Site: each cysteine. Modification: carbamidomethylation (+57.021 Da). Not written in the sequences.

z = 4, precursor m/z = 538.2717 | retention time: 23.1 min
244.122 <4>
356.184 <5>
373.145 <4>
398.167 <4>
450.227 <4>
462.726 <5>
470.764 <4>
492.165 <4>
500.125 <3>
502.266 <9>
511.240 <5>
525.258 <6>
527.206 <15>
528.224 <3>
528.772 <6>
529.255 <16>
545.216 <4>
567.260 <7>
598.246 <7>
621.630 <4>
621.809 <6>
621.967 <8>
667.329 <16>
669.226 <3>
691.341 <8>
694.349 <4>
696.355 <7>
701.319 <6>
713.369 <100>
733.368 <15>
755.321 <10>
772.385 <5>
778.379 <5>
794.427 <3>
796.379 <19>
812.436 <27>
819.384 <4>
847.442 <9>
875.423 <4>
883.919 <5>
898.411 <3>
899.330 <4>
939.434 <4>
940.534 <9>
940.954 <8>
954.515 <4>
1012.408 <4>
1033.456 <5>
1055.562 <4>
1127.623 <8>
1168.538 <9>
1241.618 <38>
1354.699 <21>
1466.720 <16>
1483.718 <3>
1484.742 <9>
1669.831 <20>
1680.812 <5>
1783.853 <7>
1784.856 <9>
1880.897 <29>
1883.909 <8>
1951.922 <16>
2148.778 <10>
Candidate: VVAPNGEELDADKVPNFHAK 0.99
PTMs: none
Precursor mass error: -10.5 ppm
Share of listed intensity explained: 63%
Cleavages seen: 12 of 19
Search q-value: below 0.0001
From protein: tyrosinase (PDIGIT_LOCUS11558, A0A9W4ULZ7)
Location: 719-738
Taxon: Periconia digitata
Measured neutral mass: 2149.058 Da
Assigned peaks:
398.167  internal-PNGE
470.764  y8++
502.266  y4
527.206  internal-PNGEE
567.260  internal-PNFHA
667.329  b7
713.369  y6
733.368  y13-H2O++
778.379  b8-H2O
796.379  b8
812.436  y7
883.919  y16-NH3++
940.534  y8
940.954  y17++
1055.562  y9
1241.618  y11
1354.699  y12
1466.720  y13-NH3
1669.831  y15
1783.853  y16
1784.856  y16 isotope
1880.897  y17
1951.922  y18

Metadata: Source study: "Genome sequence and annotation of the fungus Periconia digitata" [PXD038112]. Source species: Periconia digitata. Sample conditions: strain: Y3 (CNCM I-4278); material: mycelium. Proteolysis was carried out with trypsin. These spectra were measured on timsTOF Pro.